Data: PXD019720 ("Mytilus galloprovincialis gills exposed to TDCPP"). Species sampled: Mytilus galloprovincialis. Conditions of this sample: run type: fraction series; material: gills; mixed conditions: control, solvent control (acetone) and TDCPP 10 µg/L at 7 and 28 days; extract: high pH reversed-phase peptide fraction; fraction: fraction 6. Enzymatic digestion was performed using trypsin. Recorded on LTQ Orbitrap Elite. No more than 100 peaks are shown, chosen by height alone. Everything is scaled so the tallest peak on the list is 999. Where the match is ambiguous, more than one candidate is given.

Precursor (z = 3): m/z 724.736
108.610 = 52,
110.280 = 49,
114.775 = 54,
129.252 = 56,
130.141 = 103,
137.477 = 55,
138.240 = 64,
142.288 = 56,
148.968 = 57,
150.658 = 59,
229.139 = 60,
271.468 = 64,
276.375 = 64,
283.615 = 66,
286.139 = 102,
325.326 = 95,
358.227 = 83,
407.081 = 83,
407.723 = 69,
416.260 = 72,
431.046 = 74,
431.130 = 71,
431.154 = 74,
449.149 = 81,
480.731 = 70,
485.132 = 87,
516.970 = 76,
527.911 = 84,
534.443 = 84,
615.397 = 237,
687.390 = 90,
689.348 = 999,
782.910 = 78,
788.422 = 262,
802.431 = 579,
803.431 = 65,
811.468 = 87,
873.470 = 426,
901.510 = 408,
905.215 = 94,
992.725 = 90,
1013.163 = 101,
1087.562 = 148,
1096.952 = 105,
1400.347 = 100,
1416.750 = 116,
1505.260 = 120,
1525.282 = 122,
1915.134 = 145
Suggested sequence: (tmt)-QMAEIAVDAILSVADLQR [90%]
Elemental formula: C91[13C]4H163N24[15N]O30S; Explained intensity: 50%; Cleavages seen: 8 of 17; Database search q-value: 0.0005; Species: Mytilus galloprovincialis; Observed mass: 2171.186 Da; Order not shown by the fragments: M2-E4, V7-D8, A9-I10, S12-D15, L16-R18
Peak labels: 130.14 tag reporter, 286.14 internal-AVD, 358.23 b1, 416.26 y3, 689.35 b4, 788.42 y7, 802.43 b5, 803.43 b5 M+1, 873.47 b6, 901.51 y8, 1087.56 b8